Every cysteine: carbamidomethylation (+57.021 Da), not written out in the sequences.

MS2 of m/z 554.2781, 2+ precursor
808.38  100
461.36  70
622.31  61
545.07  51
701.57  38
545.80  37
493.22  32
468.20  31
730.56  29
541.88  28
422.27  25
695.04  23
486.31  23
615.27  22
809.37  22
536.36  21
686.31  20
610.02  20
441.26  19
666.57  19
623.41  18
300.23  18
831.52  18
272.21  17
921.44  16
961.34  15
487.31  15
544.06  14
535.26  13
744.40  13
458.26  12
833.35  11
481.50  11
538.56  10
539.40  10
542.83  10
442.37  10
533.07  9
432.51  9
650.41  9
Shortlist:
1. ADIWEAFQK - 99%
Calculated monoisotopic mass: 1106.5397 Da | Precursor error: +1.8 ppm | Share of listed intensity explained: 60% | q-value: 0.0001 | Residues the ladder does not order: A1-D2
Peak annotations:
| m/z | ion |
|---|---|
| 422.27 | y3 |
| 493.22 | y4 |
| 622.31 | y5 |
| 808.38 | y6 |
| 921.44 | y7 |
| 461.36 | y7++ |
| 300.23 | b3 |
| 486.31 | b4 |
| 615.27 | b5 |
| 686.31 | b6 |
| 833.35 | b7 |
| 961.34 | b8 |
| 468.20 | b4-H2O |
| 272.21 | a3 |
| 458.26 | a4 |
| 545.07 | parent-H2O++ |
| 623.41 | y5 isotope |
| 809.37 | y6 isotope |

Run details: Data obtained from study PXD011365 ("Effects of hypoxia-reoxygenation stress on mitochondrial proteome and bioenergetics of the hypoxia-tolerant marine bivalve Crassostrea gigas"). Material from Magallana gigas was analysed. Protease for the digest: trypsin. Fragments were measured at unit resolution, so match them within 0.5 m/z.